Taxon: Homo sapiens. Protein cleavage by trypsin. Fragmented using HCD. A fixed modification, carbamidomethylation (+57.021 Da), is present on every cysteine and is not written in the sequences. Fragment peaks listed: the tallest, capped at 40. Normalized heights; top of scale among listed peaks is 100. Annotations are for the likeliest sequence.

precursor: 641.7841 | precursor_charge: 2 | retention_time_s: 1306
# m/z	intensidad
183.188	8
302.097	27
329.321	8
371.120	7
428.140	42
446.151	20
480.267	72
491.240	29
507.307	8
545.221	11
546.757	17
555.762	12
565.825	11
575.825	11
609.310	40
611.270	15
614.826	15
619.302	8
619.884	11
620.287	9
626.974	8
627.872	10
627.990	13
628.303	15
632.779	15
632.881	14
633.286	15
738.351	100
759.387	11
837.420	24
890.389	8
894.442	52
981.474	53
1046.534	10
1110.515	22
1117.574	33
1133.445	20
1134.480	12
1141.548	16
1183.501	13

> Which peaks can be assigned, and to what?
y4 at 480.27, y5 +E at 609.31, y6 +E at 738.35, y7 +V at 837.42, y8 +G at 894.44, y9 +S at 981.47, y9++ at 491.24, y10 +E at 1110.52, y10++ at 555.76, b2 +(carb)-EE at 302.10, b4 +SG at 446.15, b5 +V at 545.22, y10-H2O++ at 546.76, b3-H2O at 371.12, b4-H2O at 428.14, precursor-H2O++ at 632.78, precursor-H2O++ isotope at 633.29

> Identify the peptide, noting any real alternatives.
(carb)-EESGVEEPAHR - almost certain